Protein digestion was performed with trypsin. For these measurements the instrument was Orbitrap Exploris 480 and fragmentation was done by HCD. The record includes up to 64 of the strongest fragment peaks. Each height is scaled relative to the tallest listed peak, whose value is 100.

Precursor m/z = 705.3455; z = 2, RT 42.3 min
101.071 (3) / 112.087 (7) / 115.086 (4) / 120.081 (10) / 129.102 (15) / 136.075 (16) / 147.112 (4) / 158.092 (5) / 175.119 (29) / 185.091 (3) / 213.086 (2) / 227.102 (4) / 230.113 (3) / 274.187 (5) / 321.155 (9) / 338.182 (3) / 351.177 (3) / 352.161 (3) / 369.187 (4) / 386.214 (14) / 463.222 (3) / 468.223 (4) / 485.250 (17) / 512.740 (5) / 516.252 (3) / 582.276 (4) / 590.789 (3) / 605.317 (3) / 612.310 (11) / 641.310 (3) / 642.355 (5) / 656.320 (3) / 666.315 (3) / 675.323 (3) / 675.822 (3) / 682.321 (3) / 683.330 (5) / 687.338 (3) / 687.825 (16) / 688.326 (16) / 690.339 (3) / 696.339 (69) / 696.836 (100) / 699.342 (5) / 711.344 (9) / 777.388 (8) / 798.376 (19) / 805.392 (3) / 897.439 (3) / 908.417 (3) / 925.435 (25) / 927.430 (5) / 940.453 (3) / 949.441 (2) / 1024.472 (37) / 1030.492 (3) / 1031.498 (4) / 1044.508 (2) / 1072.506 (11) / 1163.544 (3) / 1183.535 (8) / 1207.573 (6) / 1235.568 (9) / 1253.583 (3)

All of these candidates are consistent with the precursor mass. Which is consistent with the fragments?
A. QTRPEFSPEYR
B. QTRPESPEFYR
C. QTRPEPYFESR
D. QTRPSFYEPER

B - QTRPESPEFYR.

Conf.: high, 99%
Assignments: y1 175.119 | y2 338.182 | y3 485.250 | y5 711.344 | y6 798.376 | y8 1024.472 | y8^2 512.740 | y9^2 590.789 | y10^2 641.310 | b2 230.113 | b3 386.214 | b5 612.310 | b6 699.342 | b8 925.435 | b8^2 463.222 | b9 1072.506 | b10 1235.568 | y1-NH3 158.092 | y2-NH3 321.155 | y3-NH3 468.223 | y9-NH3 1163.544 | y9-NH3^2 582.276 | b2-NH3 213.086 | b3-NH3 369.187 | b6-NH3 682.321 | b8-NH3 908.417 | a1 101.071 | a8 897.439 | a9 1044.508 | a10 1207.573 | parent-H2O^2 696.339 | parent-NH3^2 696.836 | int SP 185.091 | int PE 227.102 | immonium R-NH3 112.087 | immonium F 120.081 | immonium Y 136.075